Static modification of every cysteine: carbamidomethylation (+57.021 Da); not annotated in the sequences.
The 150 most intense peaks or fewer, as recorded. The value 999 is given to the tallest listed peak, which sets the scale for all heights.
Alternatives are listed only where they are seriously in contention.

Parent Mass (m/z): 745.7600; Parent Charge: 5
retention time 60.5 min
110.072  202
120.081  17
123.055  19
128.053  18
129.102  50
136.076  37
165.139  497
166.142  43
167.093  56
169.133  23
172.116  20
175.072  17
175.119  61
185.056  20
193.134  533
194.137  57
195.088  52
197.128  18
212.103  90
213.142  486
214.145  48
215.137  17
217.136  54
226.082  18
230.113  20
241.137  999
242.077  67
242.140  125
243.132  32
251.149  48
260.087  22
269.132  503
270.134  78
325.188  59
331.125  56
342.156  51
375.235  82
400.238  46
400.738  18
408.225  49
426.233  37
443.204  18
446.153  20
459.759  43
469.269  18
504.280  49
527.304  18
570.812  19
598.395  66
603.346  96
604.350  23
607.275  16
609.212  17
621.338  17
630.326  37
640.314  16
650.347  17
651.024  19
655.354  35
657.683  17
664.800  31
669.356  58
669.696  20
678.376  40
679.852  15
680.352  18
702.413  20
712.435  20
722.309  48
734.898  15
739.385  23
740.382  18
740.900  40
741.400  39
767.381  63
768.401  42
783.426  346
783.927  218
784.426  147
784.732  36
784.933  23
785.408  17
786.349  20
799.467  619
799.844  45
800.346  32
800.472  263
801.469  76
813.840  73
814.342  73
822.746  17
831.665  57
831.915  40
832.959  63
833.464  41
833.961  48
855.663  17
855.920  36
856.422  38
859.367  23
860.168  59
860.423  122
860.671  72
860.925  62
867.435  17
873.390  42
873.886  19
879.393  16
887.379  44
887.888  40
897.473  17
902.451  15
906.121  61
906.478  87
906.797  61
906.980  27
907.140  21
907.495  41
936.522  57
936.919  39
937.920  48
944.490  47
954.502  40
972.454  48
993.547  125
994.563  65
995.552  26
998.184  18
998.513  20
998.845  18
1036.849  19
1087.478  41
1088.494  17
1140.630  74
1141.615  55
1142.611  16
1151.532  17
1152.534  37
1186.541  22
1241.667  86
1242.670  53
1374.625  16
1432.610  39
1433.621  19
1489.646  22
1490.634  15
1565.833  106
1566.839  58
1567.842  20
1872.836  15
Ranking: {"(carb)-MLDSGADYLHLDVMDGHFVPNITFGHPVVESLR": "99%"}
Mods: carbamylation on the N-terminus
Precursor error: -4.8 ppm
Intensity explained: 36%
Measured neutral mass: 3723.764 Da
Peak identities: 110.072 is immonium H; 120.081 is immonium F; 136.076 is immonium Y; 175.119 is y1; 242.077 is internal-DSG-H2O; 260.087 is internal-DSG; 325.188 is internal-PNI; 331.125 is internal-DSGA; 342.156 is internal-GHF; 375.235 is y3; 400.238 is y7++; 400.738 is y7++ isotope; 426.233 is internal-PNIT; 443.204 is internal-TFGH; 459.759 is y8-H2O++; 504.280 is y4; 570.812 is y10++; 603.346 is y5; 604.350 is y5 isotope; 621.338 is y11++; 630.326 is internal-PNITFG; 650.347 is y17+++; 669.356 is y18+++; 669.696 is y18+++ isotope; 702.413 is y6; 734.898 is y13++; 783.426 is y14++; 783.927 is y14++ isotope; 784.426 is y14++ 2nd isotope; 784.933 is y14++ 3rd isotope; 799.467 is y7; 800.472 is y7 isotope; 801.469 is y7 2nd isotope; 822.746 is y22+++; 832.959 is y15++; 833.464 is y15++ isotope; 833.961 is y15++ 2nd isotope; 906.121 is y24+++; 936.522 is y8; 993.547 is y9; 998.184 is y26+++; 998.513 is y26+++ isotope; 998.845 is y26+++ 2nd isotope; 1140.630 is y10; 1241.667 is y11; 1242.670 is y11 isotope; 1565.833 is y14; 1566.839 is y14 isotope; 1567.842 is y14 2nd isotope

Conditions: Organism: Homo sapiens. Digested with trypsin. Fragmentation was done with HCD.